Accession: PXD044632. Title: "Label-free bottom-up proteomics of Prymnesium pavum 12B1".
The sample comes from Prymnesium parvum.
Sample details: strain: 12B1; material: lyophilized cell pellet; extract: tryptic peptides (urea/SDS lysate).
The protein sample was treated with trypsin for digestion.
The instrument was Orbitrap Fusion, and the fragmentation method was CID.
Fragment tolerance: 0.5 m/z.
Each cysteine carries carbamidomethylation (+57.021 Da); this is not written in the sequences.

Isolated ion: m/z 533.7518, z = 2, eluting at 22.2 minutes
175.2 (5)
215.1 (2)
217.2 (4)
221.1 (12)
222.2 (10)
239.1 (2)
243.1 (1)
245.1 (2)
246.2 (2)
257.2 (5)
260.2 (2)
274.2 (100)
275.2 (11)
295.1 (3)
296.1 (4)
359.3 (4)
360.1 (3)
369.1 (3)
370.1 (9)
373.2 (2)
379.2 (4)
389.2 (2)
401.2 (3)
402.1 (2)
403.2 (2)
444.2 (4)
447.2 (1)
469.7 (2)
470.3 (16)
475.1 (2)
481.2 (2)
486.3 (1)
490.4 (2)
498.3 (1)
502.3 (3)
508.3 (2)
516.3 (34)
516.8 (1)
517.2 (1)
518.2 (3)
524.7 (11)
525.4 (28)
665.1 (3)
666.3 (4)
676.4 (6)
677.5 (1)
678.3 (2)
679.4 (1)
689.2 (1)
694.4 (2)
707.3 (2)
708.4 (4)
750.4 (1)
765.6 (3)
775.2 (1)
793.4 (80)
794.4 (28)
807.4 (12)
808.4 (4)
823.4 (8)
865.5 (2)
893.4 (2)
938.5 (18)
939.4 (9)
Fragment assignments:
- y2, 274.2
- b7, 793.4
- b7+i, 794.4
- y8, 938.5
- y7, 807.4
- parent-H2O^2, 524.7
- y8+i, 939.4
- y6, 676.4
- y2-NH3, 257.2
- y1, 175.2
- y7+i, 808.4
- y4, 518.2
- y8^2, 469.7
- y6+i, 677.5
Putative peptide: KMMGTEDVR
Probability correct: 0.99
Modifications: none
Elemental formula: C42H75N13O15S2
Share of listed intensity explained: 56%
Source protein: 60S ribosomal protein L31 (AB1Y20_016832, A0AB34I946)
Position in protein: 51-59
Order not shown by the fragments: G4-T5, E6-D7